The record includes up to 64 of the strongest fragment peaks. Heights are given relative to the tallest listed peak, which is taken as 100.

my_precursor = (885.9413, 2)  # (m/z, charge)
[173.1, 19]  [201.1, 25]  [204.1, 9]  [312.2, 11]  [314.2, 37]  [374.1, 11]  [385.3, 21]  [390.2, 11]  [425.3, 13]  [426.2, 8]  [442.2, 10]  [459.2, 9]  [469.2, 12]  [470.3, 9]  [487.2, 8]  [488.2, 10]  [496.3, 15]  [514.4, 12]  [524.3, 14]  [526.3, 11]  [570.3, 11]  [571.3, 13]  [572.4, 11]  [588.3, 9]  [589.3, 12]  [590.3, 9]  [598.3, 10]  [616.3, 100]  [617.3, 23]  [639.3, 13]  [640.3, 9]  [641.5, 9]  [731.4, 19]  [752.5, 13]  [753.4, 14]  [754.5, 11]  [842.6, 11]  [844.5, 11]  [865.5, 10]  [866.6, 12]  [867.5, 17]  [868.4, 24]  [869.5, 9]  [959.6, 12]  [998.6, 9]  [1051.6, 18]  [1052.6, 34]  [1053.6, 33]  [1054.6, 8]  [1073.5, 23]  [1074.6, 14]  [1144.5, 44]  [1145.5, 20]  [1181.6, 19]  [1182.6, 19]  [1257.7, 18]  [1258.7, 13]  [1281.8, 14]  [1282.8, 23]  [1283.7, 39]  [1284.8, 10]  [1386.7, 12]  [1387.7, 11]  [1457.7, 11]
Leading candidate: TVLAEIANDLDPEGEGK [firm, 99%]
PTMs: none | Bond coverage: 12 of 16 | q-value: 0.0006 | Precursor neutral mass: 1769.868 Da | Order taken from the database: T1-V2, P12-E13, G14-E15, G16-K17
Annotation:
y6	616.3
y11	1144.5
b3	314.2
b2	201.1
y10	1073.5
y6 iso1	617.3
b4	385.3
y11 iso1	1145.5
y7	731.4
a2	173.1
y12	1257.7
b5-H2O	496.3
y10 iso1	1074.6
y12 iso1	1258.7
b5	514.4
y13	1386.7
y9	959.6
y14	1457.7
y13 iso1	1387.7
y4	390.2
y8	844.5
y6-H2O	598.3
y2	204.1

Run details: Cleavage enzyme: trypsin. Instrument: Orbitrap Fusion Lumos; fragmentation: HCD. Fragment tolerance: 0.5 m/z.